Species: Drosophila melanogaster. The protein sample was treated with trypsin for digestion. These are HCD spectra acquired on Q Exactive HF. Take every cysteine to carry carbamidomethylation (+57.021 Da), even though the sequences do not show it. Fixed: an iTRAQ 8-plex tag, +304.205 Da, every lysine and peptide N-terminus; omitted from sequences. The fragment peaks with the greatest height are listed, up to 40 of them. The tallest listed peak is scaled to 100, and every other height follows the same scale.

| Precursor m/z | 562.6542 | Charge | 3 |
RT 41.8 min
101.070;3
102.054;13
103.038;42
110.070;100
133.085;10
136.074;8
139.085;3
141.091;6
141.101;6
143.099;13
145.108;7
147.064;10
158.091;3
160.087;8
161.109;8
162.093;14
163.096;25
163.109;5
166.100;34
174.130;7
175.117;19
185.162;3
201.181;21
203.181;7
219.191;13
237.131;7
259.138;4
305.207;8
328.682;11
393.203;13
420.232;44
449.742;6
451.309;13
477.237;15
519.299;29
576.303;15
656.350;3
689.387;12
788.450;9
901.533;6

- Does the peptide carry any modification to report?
  No reportable modification.

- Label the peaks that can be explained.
  102.054	Imm-E
110.070	Imm-H
158.091	y1-NH3
175.117	y1
237.131	internal VH
259.138	y2-NH3
305.207	whole tag
328.682	b3²⁺
393.203	b4²⁺
420.232	b1
449.742	b5²⁺
477.237	y5
519.299	b2
576.303	y6
656.350	b3
689.387	y7
788.450	y8
901.533	y9

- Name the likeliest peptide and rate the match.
  DVHEIVLVGGSTR 0.99

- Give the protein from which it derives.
  Endoplasmic reticulum chaperone BiP (Hsc70-3, P29844), residues 355 to 367; it is shared, with other genes numbering 1.

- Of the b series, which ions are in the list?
  b1, b2, b3, b4 and b5.